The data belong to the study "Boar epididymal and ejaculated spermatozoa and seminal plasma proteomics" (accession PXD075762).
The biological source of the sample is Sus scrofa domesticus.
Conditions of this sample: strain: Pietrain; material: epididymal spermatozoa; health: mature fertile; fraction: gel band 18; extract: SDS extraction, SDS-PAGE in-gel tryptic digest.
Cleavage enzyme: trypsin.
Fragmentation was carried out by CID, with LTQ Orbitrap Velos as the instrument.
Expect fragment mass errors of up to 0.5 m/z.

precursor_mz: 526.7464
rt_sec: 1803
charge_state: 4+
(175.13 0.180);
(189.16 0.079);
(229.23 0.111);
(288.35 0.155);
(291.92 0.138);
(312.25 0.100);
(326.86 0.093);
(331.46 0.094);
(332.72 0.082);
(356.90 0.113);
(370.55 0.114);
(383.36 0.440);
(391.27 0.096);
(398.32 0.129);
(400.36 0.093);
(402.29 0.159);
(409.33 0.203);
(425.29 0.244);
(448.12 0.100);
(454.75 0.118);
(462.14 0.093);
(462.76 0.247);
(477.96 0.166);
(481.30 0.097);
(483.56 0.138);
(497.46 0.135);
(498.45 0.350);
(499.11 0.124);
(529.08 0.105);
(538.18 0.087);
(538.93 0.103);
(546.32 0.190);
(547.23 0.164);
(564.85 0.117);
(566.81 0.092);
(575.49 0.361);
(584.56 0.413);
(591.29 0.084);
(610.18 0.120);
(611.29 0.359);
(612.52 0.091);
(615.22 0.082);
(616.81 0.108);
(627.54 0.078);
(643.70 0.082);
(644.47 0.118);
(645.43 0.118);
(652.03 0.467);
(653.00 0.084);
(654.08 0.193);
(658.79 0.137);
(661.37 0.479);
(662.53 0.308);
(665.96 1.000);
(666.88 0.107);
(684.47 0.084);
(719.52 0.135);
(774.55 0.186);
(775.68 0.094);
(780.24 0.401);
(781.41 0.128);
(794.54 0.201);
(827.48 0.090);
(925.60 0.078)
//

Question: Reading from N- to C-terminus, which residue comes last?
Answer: Arginine (R)

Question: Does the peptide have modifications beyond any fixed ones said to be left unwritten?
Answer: No.

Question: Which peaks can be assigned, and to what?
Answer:
- y1, 175.13
- y2, 312.25
- y3, 383.36
- y4, 546.32
- y5, 661.37
- y6, 774.55
- y12++, 719.52
- b7++, 398.32
- b8++, 462.76
- b11++, 584.56
- b12++, 665.96
- b14++, 780.24
- b11-H2O++, 575.49
- y6 iso1, 775.68

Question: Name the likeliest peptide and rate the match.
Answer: DRNSHGQEVSGYIDYAHR [firm]

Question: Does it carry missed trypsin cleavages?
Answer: 1; cleavage was missed after R2.

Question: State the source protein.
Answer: Cilia- and flagella-associated protein 299 (CFAP299, A0A4X1T0G7), residues 118 to 135; it is shared, with other genes numbering 1.